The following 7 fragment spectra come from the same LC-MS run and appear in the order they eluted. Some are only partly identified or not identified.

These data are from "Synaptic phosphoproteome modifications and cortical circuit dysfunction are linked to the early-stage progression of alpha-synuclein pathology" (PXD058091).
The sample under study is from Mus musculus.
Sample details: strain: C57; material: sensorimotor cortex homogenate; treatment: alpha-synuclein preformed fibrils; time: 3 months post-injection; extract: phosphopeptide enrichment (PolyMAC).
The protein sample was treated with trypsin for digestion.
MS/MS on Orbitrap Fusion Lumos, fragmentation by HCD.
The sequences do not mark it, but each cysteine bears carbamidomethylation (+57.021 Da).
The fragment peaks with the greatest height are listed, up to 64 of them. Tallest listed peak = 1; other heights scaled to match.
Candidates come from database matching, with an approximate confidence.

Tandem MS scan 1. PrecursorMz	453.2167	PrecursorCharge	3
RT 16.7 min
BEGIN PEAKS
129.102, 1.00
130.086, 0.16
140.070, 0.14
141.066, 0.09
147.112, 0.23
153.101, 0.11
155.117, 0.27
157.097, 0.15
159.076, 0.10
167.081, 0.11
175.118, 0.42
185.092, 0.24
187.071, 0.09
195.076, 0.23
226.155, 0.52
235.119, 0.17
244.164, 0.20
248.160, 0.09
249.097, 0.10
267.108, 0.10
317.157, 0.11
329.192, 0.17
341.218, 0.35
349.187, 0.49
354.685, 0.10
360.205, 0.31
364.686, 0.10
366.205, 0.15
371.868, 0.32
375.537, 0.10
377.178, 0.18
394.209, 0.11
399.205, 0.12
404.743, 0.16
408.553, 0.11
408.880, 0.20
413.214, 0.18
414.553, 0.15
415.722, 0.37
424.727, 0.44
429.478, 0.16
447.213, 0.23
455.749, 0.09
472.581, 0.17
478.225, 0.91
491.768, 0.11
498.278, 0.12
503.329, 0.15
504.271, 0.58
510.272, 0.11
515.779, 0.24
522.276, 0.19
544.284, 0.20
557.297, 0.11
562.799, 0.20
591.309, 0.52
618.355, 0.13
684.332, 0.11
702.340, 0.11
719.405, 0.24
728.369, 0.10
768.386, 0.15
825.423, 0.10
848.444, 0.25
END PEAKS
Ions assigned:
y1 +K	147.112
y2 +T	248.160
y4 +RV	503.329
y5 +D	618.355
y6 +T	719.405
y6²⁺	360.205
y7 +E	848.444
y7²⁺	424.727
y1-H2O	129.102
y1-NH3	130.086
y7-H2O²⁺	415.722
y9-H3PO4²⁺	515.779
precursor-H2O³⁺	447.213
Plausible peptides: {"QTS[Phospho]IETDRVTK": 0.85, "QT[Phospho]SIETDRVTK": 0.10}
Same sequence; the site is what is uncertain.
Observed mass: 1356.628 Da

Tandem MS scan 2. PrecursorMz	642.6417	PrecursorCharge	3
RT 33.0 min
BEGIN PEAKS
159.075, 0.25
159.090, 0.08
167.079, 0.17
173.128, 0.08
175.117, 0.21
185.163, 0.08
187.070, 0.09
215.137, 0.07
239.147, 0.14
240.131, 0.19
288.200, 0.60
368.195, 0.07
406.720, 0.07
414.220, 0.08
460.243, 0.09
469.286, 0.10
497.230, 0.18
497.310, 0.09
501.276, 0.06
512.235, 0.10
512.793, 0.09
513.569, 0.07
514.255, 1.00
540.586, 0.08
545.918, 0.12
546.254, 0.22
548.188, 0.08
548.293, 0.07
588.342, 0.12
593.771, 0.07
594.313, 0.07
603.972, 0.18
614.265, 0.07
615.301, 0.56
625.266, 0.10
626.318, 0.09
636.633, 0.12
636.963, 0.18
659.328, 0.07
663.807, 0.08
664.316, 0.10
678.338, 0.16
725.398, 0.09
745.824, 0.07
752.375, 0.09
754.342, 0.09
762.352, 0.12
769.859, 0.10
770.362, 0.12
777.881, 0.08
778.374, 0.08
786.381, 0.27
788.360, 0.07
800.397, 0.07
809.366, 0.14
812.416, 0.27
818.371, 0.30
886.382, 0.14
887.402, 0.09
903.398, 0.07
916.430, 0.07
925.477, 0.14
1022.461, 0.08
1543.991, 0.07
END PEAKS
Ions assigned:
y1 +R	175.117
y2 +L	288.200
y4 +GD	460.243
y5 +K	588.342
y6 +H	725.398
y7 +S	812.416
y7²⁺	406.720
y9²⁺ +VI	512.793
y12²⁺ +SED	678.338
b13²⁺	762.352
y11-NH3²⁺	626.318
y14-H3PO4²⁺	786.381
b2-H2O	239.147
b2-NH3	240.131
b8-H3PO4	903.398
precursor-H2O³⁺	636.633
precursor-NH3³⁺	636.963
Plausible peptides: {"QKS[Phospho]FSEDVISHKGDLR": 0.95}
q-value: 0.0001
Observed mass: 1924.903 Da

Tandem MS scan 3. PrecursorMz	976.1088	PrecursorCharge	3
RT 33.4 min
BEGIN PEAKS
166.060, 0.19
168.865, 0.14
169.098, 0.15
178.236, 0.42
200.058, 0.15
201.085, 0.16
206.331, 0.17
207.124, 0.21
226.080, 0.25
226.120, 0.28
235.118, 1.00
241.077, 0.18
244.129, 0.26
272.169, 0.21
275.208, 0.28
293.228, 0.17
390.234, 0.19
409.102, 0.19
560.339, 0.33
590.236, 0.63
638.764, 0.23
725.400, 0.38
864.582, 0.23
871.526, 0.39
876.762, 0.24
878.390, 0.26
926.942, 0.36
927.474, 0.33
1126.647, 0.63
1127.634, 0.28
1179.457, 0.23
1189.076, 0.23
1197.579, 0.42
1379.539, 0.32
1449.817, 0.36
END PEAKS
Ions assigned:
y2 +KK	275.208
y3 +D	390.234
y5 +GL	560.339
y8 +PTI	871.526
y11 +PAS	1126.647
y14²⁺ +PPE	725.400
b2 +AE	201.085
y23-H3PO4²⁺	1197.579
b13-H3PO4	1379.539
Plausible peptides: {"AEPHSEDDSRDAS[Phospho]PPEPASPTIGLDKK": 0.65, "AEPHSEDDS[Phospho]RDASPPEPASPTIGLDKK": 0.15, "AEPHS[Phospho]EDDSRDASPPEPASPTIGLDKK": 0.10}
Same sequence; the site is what is uncertain.
Observed mass: 2925.305 Da

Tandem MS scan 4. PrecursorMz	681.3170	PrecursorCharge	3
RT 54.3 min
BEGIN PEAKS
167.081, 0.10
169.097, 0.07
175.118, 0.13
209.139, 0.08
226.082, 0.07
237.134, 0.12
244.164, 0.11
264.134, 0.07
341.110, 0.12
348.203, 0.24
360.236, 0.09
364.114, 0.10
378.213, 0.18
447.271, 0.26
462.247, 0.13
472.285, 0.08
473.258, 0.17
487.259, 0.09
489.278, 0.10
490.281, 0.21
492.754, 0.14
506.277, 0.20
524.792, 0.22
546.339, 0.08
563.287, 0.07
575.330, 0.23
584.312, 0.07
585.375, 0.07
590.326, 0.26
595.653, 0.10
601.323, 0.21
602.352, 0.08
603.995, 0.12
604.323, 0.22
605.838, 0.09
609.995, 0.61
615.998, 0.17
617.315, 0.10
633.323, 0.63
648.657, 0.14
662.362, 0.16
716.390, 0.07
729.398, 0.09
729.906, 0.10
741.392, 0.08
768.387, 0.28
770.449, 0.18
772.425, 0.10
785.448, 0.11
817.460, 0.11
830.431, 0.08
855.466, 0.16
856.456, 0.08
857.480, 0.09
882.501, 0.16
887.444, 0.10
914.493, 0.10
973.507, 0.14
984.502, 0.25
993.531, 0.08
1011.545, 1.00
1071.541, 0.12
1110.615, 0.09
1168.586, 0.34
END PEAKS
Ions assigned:
y1 +R	175.118
y3 +KG	360.236
y4 +E	489.278
y5 +T	590.326
b4	462.247
b5 +L	575.330
b6 +S	662.362
y7-H3PO4	772.425
b9-H3PO4	973.507
b9-H3PO4²⁺	487.259
precursor-H3PO4³⁺	648.657
Plausible peptides: {"RYAALSLS[Phospho]ETS[Phospho]LTEKGR": 0.80, "RYAALSLS[Phospho]ET[Phospho]SLTEKGR": 0.10, "RYAALSLSET[Phospho]S[Phospho]LTEKGR": 0.05}
Same sequence; the site is what is uncertain.
Observed mass: 2040.929 Da

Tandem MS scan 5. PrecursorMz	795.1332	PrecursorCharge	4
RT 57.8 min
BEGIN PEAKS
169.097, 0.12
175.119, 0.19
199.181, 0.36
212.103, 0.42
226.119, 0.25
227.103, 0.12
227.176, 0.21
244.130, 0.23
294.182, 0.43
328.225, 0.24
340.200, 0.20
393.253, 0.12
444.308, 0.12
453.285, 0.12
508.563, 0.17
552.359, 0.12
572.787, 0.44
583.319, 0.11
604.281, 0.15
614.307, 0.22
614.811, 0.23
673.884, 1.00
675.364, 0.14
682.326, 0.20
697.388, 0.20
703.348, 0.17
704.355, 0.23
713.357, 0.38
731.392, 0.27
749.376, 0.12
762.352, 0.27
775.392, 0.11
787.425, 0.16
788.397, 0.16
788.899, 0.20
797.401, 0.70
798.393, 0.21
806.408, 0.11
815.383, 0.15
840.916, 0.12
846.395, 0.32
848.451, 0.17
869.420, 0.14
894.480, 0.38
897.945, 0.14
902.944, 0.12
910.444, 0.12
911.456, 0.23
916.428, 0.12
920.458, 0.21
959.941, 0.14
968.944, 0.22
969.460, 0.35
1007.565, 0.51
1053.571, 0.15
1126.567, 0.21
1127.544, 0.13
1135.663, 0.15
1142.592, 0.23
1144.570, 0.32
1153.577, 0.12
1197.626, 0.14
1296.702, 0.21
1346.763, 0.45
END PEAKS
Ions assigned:
y1 +R	175.119
y3 +LR	444.308
y9	1144.570
y9²⁺	572.787
y12²⁺ +PTT[Phospho]	762.352
y12³⁺	508.563
y14²⁺ +PA	846.395
y17²⁺ +GTS	968.944
b2 +LL	227.176
b3 +T	328.225
b11	1142.592
y9-H2O	1126.567
y9-NH3	1127.544
y10-H3PO4²⁺	614.307
y12-H3PO4²⁺	713.357
y14-H3PO4²⁺	797.401
y15-H3PO4²⁺	840.916
y17-H2O²⁺	959.941
a2	199.181
int PGYGTQ	604.281
y10-H3PO4²⁺ isotope	614.811
Plausible peptides: {"LLTPNPGYGTQVGTSPAPTT[Phospho]PTEEEDLRR": 0.90}
Observed mass: 3176.504 Da
Probable co-eluting peptide: KDPNKLVLCEVFK, 2+, precursor 795.44. Ions: b2 244.130, y2 294.182, y3 393.253, y5 682.326, y7 894.480, y8 1007.565, y9 1135.663, b11 1296.702, y11 1346.763

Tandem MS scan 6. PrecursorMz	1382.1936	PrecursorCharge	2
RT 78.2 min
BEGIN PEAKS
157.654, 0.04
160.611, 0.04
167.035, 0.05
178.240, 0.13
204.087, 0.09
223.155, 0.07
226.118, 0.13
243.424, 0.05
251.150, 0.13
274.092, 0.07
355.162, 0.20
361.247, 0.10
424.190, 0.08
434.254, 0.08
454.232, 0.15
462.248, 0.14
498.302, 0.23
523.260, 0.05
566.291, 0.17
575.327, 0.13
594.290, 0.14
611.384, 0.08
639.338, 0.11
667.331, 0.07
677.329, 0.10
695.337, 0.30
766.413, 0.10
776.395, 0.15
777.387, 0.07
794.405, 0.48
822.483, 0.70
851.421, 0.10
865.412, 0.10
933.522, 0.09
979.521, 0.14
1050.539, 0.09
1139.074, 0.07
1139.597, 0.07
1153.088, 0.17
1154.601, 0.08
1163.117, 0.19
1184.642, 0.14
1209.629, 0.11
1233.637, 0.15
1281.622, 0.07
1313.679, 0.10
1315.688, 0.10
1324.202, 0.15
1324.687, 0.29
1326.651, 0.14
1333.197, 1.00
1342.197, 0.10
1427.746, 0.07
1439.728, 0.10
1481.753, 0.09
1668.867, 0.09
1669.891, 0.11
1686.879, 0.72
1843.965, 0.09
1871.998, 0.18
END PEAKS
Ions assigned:
y3 +ITK	361.247
y4 +H	498.302
y5 +L	611.384
y7 +PN	822.483
y10 +SFQ	1184.642
y11 +E	1313.679
y14 +PYL	1686.879
y16 +GK	1871.998
y18²⁺ +EV	1050.539
y20²⁺ +PQ	1163.117
y8-NH3	933.522
y14-H2O	1668.867
y20-NH3²⁺	1154.601
b6-H3PO4	566.291
b7-H3PO4	695.337
b8-H3PO4	794.405
b9-H3PO4	851.421
b10-H3PO4	979.521
b14-H3PO4	1481.753
b21-H3PO4²⁺	1153.088
b22-H3PO4²⁺	1209.629
precursor-H3PO4²⁺	1333.197
int LH-CO	223.155
int PQ	226.118
int LH	251.150
int PQE	355.162
int PQEV	454.232
int PNLH	462.248
int PNLHI	575.327
Plausible peptides: {"LSAS[Phospho]PQEVGKPYLESFQPNLHITK": 0.75, "LS[Phospho]ASPQEVGKPYLESFQPNLHITK": 0.20}
Same sequence; the site is what is uncertain.
Observed mass: 2762.373 Da

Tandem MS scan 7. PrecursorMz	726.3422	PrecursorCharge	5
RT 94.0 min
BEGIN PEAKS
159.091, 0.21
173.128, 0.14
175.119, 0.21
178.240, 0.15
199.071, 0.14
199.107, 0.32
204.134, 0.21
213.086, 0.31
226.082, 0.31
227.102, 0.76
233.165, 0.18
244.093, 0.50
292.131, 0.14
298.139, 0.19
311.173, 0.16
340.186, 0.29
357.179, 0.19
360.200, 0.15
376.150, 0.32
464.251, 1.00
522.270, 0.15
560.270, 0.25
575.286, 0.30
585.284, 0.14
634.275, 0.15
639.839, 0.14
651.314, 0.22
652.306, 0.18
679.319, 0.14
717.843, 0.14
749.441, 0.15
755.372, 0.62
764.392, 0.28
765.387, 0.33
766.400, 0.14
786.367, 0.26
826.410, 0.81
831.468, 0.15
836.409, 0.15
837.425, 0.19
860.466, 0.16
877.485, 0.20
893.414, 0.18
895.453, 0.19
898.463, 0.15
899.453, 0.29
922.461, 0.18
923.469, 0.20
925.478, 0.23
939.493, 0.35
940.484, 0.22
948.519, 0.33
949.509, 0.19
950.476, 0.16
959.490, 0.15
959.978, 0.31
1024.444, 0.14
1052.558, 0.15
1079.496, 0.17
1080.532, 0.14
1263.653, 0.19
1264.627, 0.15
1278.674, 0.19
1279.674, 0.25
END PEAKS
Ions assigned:
y2 +GK	204.134
y4 +PY	464.251
y6 +YQ	755.372
y7 +A	826.410
y8 +I	939.493
y11 +PEI	1278.674
y11²⁺	639.839
b2 +EN	244.093
b3 +I	357.179
y5-NH3	575.286
y8-NH3	922.461
b2-H2O	226.082
int APE	298.139
int PEI	340.186
int PDY	376.150
int PDYIA	560.270
immonium W	159.091
y8-NH3 isotope	923.469
y11 isotope	1279.674
Plausible peptides: {"ENIWDGVTTKTFCGT[Phospho]PDYIAPEIIAYQPYGK": 0.30, "ENIWDGVTTKTFCGTPDY[Phospho]IAPEIIAYQPYGK": 0.30, "ENIWDGVT[Phospho]TKTFCGTPDYIAPEIIAYQPYGK": 0.15, "ENIWDGVTT[Phospho]KTFCGTPDYIAPEIIAYQPYGK": 0.10, "other": 0.15}
Same sequence; the site is what is uncertain.
Observed mass: 3626.675 Da